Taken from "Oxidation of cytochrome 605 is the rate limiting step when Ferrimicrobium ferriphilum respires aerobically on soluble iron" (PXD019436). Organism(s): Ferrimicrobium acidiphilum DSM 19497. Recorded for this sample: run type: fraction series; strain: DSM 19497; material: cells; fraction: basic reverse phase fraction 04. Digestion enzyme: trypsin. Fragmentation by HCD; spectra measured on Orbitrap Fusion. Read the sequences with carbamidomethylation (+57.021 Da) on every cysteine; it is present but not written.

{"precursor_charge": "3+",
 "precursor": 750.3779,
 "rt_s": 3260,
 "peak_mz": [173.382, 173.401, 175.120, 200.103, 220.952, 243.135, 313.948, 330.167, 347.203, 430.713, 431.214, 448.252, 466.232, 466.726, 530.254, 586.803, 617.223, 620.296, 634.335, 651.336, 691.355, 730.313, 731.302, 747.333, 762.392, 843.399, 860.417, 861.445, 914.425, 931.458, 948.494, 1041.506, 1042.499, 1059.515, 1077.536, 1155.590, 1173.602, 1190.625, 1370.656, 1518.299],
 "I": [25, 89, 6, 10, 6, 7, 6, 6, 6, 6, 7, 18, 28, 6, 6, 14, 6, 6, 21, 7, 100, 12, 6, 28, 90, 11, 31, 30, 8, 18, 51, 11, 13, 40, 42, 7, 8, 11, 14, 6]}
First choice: QNFDEILAQLESVAGWTTAR
ID confidence: confident
Modifications: none
Chemical formula: C99H153N27O33
Calculated monoisotopic mass: 2248.1124 Da
Explained intensity: 73%
Backbone bonds with an ion: 12 of 19
Taxon: Ferrimicrobium acidiphilum
Measured neutral mass: 2248.112 Da
Labelled peaks: 175.120 = y1; 200.103 = internal AQ; 243.135 = internal EI; 330.167 = internal LES; 347.203 = y3; 448.252 = y4; 466.232 = y9-17(2+); 586.803 = y11-18(2+); 617.223 = b5-17; 634.335 = y5; 651.336 = y12-17(2+); 691.355 = y6; 730.313 = b6-17; 747.333 = b6; 762.392 = y7; 843.399 = b7-17; 860.417 = b7; 914.425 = b8-17; 931.458 = b8; 948.494 = y9; 1041.506 = b9-18; 1059.515 = b9; 1077.536 = y10; 1173.602 = y11-17; 1190.625 = y11; 1370.656 = b12-18